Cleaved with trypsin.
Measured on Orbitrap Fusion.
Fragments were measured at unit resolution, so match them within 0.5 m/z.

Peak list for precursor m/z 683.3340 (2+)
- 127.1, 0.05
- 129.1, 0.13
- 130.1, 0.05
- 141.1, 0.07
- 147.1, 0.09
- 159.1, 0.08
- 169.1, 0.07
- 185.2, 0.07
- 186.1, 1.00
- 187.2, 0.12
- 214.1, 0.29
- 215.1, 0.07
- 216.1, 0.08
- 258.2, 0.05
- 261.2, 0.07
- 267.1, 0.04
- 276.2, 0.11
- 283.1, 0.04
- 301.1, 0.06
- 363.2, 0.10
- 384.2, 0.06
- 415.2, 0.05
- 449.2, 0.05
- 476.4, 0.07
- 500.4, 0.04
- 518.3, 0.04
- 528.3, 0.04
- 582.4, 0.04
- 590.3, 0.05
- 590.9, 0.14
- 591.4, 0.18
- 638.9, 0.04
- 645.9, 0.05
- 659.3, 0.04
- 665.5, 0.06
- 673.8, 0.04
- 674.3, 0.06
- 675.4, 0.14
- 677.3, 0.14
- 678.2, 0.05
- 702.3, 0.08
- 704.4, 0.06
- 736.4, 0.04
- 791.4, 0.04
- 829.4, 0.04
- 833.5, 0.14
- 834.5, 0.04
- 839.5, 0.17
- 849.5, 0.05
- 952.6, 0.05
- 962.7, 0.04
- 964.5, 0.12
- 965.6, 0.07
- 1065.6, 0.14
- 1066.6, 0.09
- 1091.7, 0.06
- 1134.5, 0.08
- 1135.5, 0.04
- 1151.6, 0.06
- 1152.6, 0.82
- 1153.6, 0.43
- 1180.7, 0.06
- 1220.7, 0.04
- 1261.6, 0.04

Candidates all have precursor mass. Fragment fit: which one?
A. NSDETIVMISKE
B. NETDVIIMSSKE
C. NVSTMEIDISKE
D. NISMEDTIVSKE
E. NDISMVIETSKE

C fits best.

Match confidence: 0.99
Peaks accounted for: 186.1 [a2]; 1152.6 [y10]; 1153.6 [y10+i]; 214.1 [b2]; 591.4 [y5]; 1065.6 [y9]; 833.5 [y7]; 964.5 [y8]; 276.2 [y2]; 363.2 [y3]; 1066.6 [y9+i]; 1134.5 [y10-18]; 476.4 [y4]; 965.6 [y8+i]; 301.1 [b3]; 704.4 [y6]; 384.2 [b4-18]; 674.3 [prec-18^2]; 258.2 [y2-18]; 834.5 [y7+i]; 283.1 [b3-18]